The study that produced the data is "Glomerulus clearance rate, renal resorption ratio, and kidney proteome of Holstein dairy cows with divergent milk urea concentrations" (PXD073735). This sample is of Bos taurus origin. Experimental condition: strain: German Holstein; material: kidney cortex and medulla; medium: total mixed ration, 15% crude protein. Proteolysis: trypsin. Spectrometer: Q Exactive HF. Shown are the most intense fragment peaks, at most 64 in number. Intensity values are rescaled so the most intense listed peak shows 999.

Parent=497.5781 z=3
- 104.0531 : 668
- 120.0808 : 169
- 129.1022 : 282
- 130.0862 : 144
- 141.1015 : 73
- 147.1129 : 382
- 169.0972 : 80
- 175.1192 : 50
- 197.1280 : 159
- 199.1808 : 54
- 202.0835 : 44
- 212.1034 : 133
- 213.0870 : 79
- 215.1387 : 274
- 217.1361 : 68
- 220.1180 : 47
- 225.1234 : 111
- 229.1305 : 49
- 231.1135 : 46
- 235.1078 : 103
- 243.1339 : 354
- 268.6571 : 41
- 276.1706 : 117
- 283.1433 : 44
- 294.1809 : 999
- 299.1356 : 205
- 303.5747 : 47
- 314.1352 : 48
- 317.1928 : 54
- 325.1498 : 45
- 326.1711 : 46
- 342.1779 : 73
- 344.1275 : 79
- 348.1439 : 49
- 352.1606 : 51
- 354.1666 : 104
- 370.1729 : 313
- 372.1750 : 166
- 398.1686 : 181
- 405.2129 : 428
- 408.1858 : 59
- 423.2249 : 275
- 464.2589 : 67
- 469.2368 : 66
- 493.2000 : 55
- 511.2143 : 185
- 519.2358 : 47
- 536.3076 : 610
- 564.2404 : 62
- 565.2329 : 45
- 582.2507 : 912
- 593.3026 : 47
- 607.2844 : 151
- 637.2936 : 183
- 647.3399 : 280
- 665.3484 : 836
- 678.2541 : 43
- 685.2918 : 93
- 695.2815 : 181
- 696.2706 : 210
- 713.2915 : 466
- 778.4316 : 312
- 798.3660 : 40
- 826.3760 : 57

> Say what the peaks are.
147.11 = y1 | 294.18 = y2 | 423.22 = y3 | 536.31 = y4 | 268.66 = y4++ | 665.35 = y5 | 778.43 = y6 | 169.10 = b2 | 283.14 = b3 | 370.17 = b4 | 582.25 = b6 | 713.29 = b7 | 826.38 = b8 | 129.10 = y1-H2O | 130.09 = y1-NH3 | 276.17 = y2-H2O | 405.21 = y3-H2O | 647.34 = y5-H2O | 352.16 = b4-H2O | 564.24 = b6-H2O | 695.28 = b7-H2O | 696.27 = b7-NH3 | 141.10 = a2 | 342.18 = a4 | 202.08 = int. NS | 212.10 = int. PN | 213.09 = int. PD | 215.14 = int. LE-CO | 225.12 = int. LE-H2O | 243.13 = int. LE | 299.14 = int. PNS | 344.13 = int. PDM | 354.17 = int. EIE-H2O | 372.18 = int. EIE | 511.21 = int. PNSPD | 104.05 = imm(M) | 120.08 = imm(F)

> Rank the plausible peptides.
APNSPDMLEIEFK
Probability: 0.98

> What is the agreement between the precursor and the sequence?
Theoretical m/z = 497.5780, thus error = +0.1 ppm.

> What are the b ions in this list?
b2, b3, b4, b6, b7 and b8.